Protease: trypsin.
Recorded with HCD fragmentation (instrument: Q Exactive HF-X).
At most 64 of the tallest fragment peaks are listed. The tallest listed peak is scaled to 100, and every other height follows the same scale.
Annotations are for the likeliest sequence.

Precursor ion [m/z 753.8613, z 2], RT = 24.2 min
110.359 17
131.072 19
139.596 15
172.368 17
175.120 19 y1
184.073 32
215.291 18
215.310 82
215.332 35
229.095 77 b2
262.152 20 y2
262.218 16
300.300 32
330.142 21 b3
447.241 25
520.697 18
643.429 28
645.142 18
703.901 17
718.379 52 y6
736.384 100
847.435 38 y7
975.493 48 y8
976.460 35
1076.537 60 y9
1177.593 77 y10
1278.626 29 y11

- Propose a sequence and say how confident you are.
  NNTTTQETNQLSR (confidence 99%)

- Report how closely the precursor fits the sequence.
  Calc. m/z 753.8608, error +0.7 ppm.

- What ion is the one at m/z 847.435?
  What appears at m/z 847.435 is y7, namely the last 7 residues (ETNQLSR), charge 1+.